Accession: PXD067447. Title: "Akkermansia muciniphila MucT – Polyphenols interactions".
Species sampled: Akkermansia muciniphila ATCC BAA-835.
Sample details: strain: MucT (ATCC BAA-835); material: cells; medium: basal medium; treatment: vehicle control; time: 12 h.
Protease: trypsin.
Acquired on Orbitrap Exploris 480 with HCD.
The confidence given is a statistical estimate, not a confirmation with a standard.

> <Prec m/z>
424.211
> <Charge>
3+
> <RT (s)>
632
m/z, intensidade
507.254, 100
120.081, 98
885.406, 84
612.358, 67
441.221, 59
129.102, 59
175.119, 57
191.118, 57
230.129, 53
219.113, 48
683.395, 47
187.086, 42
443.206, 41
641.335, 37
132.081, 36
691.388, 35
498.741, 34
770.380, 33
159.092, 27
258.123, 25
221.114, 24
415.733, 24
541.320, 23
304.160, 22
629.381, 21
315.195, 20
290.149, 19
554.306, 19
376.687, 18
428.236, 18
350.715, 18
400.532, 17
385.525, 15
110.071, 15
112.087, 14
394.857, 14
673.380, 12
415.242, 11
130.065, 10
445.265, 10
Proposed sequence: AWKDESLHER
Confidence: confident
PTMs: none
Formula: C55H83N17O18
Share of listed intensity explained: 49%
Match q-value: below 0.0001
Protein match: Uncharacterized protein (Amuc_0126, B2ULS6)
Species: Akkermansia muciniphila
Stretches of unproven order: none
Interpreted peaks:
110.071	Imm-H
112.087	Imm-R-NH3
159.092	Imm-W
175.119	y1
221.114	y3++
230.129	a2
258.123	b2
304.160	y2
376.687	y6-H2O++
400.532	y9+++
441.221	y3
443.206	y7++
498.741	y8-NH3++
507.254	y8++
554.306	y4
641.335	y5
770.380	y6
885.406	y7
Likely co-fragmented peptide: FAALNRR [z=2] - b2 219.113, b3 290.149, y3 445.265, y5 629.381, b6 673.380